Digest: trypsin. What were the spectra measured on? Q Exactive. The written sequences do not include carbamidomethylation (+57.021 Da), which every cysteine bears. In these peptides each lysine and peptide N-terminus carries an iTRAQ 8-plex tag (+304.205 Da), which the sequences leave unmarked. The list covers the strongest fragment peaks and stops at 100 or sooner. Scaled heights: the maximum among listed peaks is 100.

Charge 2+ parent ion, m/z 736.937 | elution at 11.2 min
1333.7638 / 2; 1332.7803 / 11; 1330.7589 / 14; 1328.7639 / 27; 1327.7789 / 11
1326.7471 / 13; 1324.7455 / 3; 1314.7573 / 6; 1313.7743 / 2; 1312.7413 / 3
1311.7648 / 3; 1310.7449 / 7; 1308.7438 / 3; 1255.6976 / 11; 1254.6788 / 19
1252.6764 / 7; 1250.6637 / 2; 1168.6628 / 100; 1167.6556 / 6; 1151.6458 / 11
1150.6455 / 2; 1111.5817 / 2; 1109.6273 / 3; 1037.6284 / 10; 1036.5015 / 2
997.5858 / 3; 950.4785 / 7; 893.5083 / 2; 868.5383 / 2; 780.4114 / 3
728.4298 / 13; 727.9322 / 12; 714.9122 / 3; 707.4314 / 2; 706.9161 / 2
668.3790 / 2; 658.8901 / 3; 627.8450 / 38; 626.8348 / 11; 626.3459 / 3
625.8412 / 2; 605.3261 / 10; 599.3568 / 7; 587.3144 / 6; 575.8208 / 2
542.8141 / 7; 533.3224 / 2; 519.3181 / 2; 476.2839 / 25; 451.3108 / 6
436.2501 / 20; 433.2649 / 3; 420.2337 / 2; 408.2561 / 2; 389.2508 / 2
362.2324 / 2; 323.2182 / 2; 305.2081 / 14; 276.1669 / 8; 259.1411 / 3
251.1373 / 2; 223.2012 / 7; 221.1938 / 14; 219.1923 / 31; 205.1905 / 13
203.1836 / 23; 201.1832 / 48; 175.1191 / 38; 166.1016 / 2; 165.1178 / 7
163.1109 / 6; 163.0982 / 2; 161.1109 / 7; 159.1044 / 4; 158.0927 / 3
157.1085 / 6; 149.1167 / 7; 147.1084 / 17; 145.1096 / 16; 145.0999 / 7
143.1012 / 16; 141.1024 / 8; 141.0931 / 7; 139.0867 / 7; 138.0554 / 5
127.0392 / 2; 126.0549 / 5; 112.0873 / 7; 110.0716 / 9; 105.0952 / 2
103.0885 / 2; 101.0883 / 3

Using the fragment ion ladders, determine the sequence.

The precursor's neutral mass is 1471.859 Da, given m/z 736.937 and charge 2+.

From a start of water plus a proton (19.018), the y ions read from the C-terminal end:
y1 175.1191: +156.1013 = R
y2 276.1669: +101.0478 = T
y3 389.2508: +113.0839 = L/I
y4 476.2839: +87.0331 = S
y5 605.3261: +129.0422 = E
y6 1037.6284: +432.3023 = K(+304.21)
Beyond the last y ion, up to the whole peptide (MH+): 435.24 = M with the terminal +304.21

b ladder from the N-terminus, baseline proton = 1.007:
b1 436.2501: +435.2428 = M with the terminal +304.21
b3 997.5858: +561.3357 = a gap that may be E + K(+304.21) (this step gives no order)

The peptide that matches is MKESITR, with a calculated mass of 1471.864 Da. Caveat: nothing in these steps tells L from I.

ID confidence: near certain
Annotation: imm(R-NH3) = 112.0873, y1-H2O = 157.1085, y1-NH3 = 158.0927, y1 = 175.1191, y2-NH3 = 259.1411, y2 = 276.1669, y3 = 389.2508, a1 = 408.2561, b1 = 436.2501, y4 = 476.2839, y6^2 = 519.3181, b4^2 = 542.8141, y5-H2O = 587.3144, b5^2 = 599.3568, y5 = 605.3261, p-H2O^2 = 727.9322, p-NH3^2 = 728.4298, b3 = 997.5858, y6 = 1037.6284